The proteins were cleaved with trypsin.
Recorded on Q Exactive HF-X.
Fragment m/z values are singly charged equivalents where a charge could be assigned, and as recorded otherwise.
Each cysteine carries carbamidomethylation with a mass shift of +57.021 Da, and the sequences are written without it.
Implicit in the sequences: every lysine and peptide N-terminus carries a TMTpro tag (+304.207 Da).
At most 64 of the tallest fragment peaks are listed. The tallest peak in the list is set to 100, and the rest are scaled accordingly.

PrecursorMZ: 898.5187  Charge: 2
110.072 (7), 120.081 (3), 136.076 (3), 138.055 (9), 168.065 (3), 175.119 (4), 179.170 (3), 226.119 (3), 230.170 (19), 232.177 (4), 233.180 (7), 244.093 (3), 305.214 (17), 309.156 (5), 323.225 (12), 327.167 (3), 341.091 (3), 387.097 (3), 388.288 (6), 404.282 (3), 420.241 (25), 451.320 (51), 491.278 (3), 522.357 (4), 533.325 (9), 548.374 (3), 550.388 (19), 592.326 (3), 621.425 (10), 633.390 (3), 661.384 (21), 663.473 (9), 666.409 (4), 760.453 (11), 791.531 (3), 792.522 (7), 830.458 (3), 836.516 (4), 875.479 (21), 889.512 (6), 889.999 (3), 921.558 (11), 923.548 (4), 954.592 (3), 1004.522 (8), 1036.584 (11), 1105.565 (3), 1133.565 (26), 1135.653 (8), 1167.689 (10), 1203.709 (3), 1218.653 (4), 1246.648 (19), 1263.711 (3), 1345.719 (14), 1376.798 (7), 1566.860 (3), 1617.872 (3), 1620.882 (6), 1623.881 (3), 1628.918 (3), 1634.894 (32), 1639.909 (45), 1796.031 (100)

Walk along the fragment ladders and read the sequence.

The precursor sits at m/z 898.5187 with charge 2+, so the neutral mass is 1795.023 Da.

y ions read from the C-terminal end; the starting point is water plus a proton (19.018):
y1 451.320: +432.302 = K(+304.21)
y2 550.388: +99.068 = V
y3 663.473: +113.085 = L/I
y4 792.522: +129.049 = E
y5 921.558: +129.036 = perhaps E
y6 1036.584: +115.026 = D
y7 1135.653: +99.069 = V
y8 1263.711: +128.058 = Q
y9 1376.798: +113.087 = L/I
Intact peptide (MH+) less the final y ion: 419.23 = D with the terminal +304.21

For the b series, read from the N-terminus and start from a proton (1.007):
b1 420.241: +419.234 = D with the terminal +304.21
b2 533.325: +113.084 = L/I
b3 661.384: +128.059 = Q
b4 760.453: +99.069 = V
b5 875.479: +115.026 = D
b6 1004.522: +129.043 = perhaps E
b7 1133.565: +129.043 = E
b8 1246.648: +113.083 = L/I
b9 1345.719: +99.071 = V
From the final b ion to the full peptide (MH+, water subtracted): 432.30 = K(+304.21)

Result: DLQVD<129.043>ELVK, incomplete where a mass is shown. Mass does not tell L from I, so L stands for either.

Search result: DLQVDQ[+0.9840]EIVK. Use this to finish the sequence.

Q[+0.9840] weighs 129.043, for the gap of 129.043.
Total: 1795.022 Da calculated, 1795.023 Da from the precursor.

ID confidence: 0.99
Interpreted peaks:
mz,ion
1796.031,p+
451.320,y1+
1133.565,b7+
420.241,b1+
661.384,b3+
875.479,b5+
550.388,y2+
1246.648,b8+
305.214,intact tag
1345.719,b9+
760.453,b4+
1036.584,y6+
921.558,y5+
533.325,b2+
663.473,y3+
1004.522,b6+
1135.653,y7+
1376.798,y9+
792.522,y4+
889.512,p-H2O++
1218.653,a8+
889.999,p-NH3++
633.390,a3+
1105.565,a7+
1263.711,y8+